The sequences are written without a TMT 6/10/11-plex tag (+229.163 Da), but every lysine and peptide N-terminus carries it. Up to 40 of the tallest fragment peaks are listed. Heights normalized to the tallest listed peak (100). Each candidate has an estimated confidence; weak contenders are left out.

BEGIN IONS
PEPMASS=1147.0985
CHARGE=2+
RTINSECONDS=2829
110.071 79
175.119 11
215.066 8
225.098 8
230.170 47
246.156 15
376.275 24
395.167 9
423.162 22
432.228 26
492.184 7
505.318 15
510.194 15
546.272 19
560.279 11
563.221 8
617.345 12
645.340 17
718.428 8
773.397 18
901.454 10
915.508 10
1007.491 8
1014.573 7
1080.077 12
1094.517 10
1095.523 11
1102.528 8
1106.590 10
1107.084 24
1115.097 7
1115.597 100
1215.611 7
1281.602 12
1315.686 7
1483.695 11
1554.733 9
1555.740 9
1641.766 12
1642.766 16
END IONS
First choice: SDNVQQSGGIVNM[+15.9949]NVEK (99%)
Modifications: oxidation on M13 | Formula: C89[13C]8H163N25[15N]2O34S | Mass error: +1.7 ppm | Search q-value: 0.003 | Neutral mass: 2292.182 Da | Termini: one end was not made by the enzyme
Ion assignments: 230.170 [tag ion], 432.228 [b2], 376.275 [y1], 546.272 [b3], 773.397 [b5], 645.340 [b4], 505.318 [y2], 617.345 [a4], 901.454 [b6], 915.508 [y6-64], 718.428 [y4], 1102.528 [b9], 1215.611 [b10], 1115.097 [precursor-64^2], 1014.573 [y7-64]

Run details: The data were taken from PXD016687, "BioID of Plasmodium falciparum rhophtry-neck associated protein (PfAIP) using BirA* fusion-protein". The biological source of the sample is Plasmodium falciparum. Sample conditions: material: schizont-infected erythrocytes; genotype: PfAIP-2xFKBP-GFP with mCherry-FRB-BirA* ligase; extract: streptavidin enrichment of biotinylated proteins; method: TMT labelling, nanoLC-MS/MS Q Exactive Plus, positive DDA; mixed samples: rapalog-treated and untreated. Digestion of the proteins employed trypsin.